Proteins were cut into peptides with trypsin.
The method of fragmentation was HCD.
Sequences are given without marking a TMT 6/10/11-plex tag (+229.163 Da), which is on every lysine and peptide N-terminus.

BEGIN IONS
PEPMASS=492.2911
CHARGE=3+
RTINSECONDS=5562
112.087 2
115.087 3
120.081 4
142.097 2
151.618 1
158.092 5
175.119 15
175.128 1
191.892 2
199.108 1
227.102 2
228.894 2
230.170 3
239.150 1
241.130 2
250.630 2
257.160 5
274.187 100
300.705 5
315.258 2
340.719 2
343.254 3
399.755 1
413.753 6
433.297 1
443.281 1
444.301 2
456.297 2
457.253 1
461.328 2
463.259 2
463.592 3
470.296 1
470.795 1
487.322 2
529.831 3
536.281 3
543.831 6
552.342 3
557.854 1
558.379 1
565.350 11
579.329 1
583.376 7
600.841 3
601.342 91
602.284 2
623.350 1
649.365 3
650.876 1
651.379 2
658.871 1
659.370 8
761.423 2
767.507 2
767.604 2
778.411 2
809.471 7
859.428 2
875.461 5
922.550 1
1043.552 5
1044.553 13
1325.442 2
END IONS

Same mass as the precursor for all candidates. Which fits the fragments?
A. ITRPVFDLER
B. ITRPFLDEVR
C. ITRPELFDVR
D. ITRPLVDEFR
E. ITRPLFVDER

Candidate C. b and y ion matches: 7 for A, 9 for B, 14 for C, 7 for D and 7 for E.

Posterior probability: 0.99
What each peak is:
| m/z | ion |
|---|---|
| 175.119 | y1 |
| 274.187 | y2 |
| 536.281 | y4 |
| 649.365 | y5 |
| 778.411 | y6 |
| 875.461 | y7 |
| 343.254 | b1 |
| 444.301 | b2 |
| 300.705 | b3++ |
| 413.753 | b5++ |
| 470.296 | b6++ |
| 543.831 | b7++ |
| 601.342 | b8++ |
| 650.876 | b9++ |
| 158.092 | y1-NH3 |
| 257.160 | y2-NH3 |
| 583.376 | b3-NH3 |
| 340.719 | b4-NH3++ |
| 809.471 | b5-NH3 |
| 922.550 | b6-NH3 |
| 315.258 | a1 |
| 199.108 | PE-CO internal |
| 227.102 | PE internal |
| 602.284 | PELFD internal |
| 112.087 | imm. R-NH3 |
| 120.081 | imm. F |
| 230.170 | tag ion |
| 470.795 | b6++ M+1 |
| 651.379 | b9++ M+1 |